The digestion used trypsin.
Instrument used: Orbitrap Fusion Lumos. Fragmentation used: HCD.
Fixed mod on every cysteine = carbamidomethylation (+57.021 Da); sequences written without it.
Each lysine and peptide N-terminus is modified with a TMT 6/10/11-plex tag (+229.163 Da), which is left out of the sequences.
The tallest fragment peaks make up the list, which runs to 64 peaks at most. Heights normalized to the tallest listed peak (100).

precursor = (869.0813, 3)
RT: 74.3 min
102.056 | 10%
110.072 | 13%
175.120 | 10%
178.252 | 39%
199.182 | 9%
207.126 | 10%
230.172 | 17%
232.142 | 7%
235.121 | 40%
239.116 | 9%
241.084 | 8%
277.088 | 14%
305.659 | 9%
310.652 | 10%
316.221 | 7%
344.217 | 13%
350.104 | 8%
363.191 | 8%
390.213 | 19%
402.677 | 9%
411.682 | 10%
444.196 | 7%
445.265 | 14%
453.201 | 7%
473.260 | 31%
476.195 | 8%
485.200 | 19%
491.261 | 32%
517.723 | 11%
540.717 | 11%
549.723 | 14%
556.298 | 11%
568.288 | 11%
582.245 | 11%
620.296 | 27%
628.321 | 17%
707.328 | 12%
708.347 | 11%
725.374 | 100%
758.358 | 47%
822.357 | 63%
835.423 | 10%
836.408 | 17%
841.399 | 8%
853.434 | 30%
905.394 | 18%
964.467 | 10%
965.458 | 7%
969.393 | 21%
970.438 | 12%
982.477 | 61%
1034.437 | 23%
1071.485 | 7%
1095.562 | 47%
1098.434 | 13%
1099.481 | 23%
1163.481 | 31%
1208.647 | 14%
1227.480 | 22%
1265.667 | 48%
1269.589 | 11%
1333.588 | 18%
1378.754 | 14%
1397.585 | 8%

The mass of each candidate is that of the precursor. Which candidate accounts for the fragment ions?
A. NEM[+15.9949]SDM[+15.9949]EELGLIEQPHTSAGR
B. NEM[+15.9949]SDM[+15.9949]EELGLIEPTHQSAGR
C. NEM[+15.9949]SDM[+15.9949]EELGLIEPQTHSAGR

The answer is A.

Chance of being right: 99%
Fragment matches: immonium E = 102.056, immonium H = 110.072, y(1) = 175.120, int. PH-CO = 207.126, cleaved tag = 230.172, y(2) = 232.142, int. PH = 235.121, int. HT = 239.116, int. EM[+15.9949] = 277.088, y(6)-H2O++ = 305.659, a(1) = 316.221, b(1) = 344.217, int. M[+15.9949]SD = 350.104, y(7)++ = 363.191, y(4) = 390.213, a(2) = 445.265, b(2) = 473.260, y(5) = 491.261, b(3)-CH4SO = 556.298, b(3) = 620.296, y(6) = 628.321, b(4) = 707.328, y(7)-NH3 = 708.347, y(7) = 725.374, b(5)-CH4SO = 758.358, b(5) = 822.357, y(8)-H2O = 835.423, y(8)-NH3 = 836.408, y(8) = 853.434, b(6)-CH4SO = 905.394, y(9)-H2O = 964.467, y(9)-NH3 = 965.458, b(6) = 969.393, y(9) = 982.477, b(7)-CH4SO = 1034.437, y(10) = 1095.562, b(7) = 1098.434, b(8)-CH4SO = 1163.481, y(11) = 1208.647, b(8) = 1227.480, y(12) = 1265.667, b(10)-CH4SO = 1333.588, y(13) = 1378.754, b(10) = 1397.585